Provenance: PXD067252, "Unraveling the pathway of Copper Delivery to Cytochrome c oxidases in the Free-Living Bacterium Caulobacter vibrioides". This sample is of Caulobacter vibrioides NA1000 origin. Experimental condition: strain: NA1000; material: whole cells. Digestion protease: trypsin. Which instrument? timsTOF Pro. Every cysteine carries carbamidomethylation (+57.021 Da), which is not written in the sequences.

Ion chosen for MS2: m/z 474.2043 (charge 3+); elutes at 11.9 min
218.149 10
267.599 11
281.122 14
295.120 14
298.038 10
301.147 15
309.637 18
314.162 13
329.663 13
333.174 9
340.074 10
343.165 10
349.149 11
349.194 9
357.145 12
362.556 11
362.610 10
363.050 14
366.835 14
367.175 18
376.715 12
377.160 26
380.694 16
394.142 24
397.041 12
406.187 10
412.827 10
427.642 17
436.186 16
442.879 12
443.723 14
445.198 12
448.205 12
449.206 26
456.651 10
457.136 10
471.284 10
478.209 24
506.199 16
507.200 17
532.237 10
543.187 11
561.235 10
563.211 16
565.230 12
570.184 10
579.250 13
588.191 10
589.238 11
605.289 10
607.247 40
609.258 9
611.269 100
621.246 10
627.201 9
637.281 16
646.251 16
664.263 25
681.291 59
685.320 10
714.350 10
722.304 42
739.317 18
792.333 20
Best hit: EGAHETGQYDDAK (very high)
Formula: C58H85N17O25 | Theoretical neutral mass: 1419.5903 Da | Mass error: +0.6 ppm | Matched intensity: 36% | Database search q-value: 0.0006 | Protein match: PhoH-like protein (CCNA_02727, A0A0H3C9V0) | Protein positions: 16-28 | Neutral mass: 1419.591 Da | Residues whose order the peaks leave open: E1-E5, T6-G7, A12-K13
Fragment assignments: 218.149 is y(2), 333.174 is y(3), 448.205 is y(4), 611.269 is y(5), 739.317 is y(6), 449.206 is y(8)++, 722.304 is y(6)-NH3, 609.258 is y(11)-NH3++, 637.281 is y(12)-H2O++, 377.160 is b(4)-H2O, 506.199 is b(5)-H2O, 607.247 is b(6)-H2O, 664.263 is b(7)-H2O, 792.333 is b(8)-H2O, 349.149 is internal GQY